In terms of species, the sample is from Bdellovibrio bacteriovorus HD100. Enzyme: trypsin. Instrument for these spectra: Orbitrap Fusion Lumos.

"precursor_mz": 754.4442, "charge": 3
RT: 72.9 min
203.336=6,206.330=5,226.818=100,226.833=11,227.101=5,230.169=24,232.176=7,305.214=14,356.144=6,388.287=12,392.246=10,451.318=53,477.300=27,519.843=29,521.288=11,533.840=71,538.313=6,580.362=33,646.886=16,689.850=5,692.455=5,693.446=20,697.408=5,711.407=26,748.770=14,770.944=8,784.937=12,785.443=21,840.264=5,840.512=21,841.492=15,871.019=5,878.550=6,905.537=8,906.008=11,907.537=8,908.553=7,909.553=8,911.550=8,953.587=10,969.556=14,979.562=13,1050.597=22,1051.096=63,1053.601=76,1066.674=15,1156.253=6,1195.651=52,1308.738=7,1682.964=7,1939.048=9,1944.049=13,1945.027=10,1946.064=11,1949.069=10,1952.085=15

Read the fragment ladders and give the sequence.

Charge 3+ and m/z 754.4442 put the neutral mass of the precursor at 2260.311 Da.

y ladder, read from the C-terminal end, beginning with water plus a proton (19.018):
y1 451.318: +432.300 = K(+304.21)
y2 580.362: +129.044 = E
y3 693.446: +113.084 = L/I
y4 840.512: +147.066 = F
y5 969.556: +129.044 = E
y7 1195.651: +226.095 = a mass that would fit E + P
y8 1308.738: +113.087 = L/I
Whole peptide (MH+) minus the last y ion: 952.58 = a stretch that the mass alone does not identify

Starting from a proton (1.007), the b series reads from the N-terminus:
b1 392.246: +391.239 = S with the terminal +304.21
b2 521.288: +129.042 = E
b3 953.587: +432.299 = K(+304.21)
b4 1066.674: +113.087 = L/I

So far the sequence reads (tmtpro)-SEK(tmtpro)L[226.095]EFLEK(tmtpro), with masses in place of the unread parts. L stands for leucine or isoleucine, which have the same mass.

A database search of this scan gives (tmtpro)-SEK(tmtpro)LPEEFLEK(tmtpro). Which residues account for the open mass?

226.095 Da is PE, whose residues add up to 226.095.
Total: 2260.314 Da calculated, 2260.311 Da from the precursor.

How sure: very high, 99%
Peak identities:
533.840 → b4^2
451.318 → y1
1195.651 → y7
580.362 → y2
477.300 → b3^2
711.407 → b7^2
840.512 → y4
785.443 → b8^2 iso1
693.446 → y3
646.886 → b6^2
841.492 → b9^2
1066.674 → b4
969.556 → y5
305.214 → whole tag
748.770 → prec-NH3^3
784.937 → b8^2
906.008 → b10^2
521.288 → b2
953.587 → b3
392.246 → b1
1308.738 → y8
356.144 → PEE internal
871.019 → y9^2
227.101 → PE internal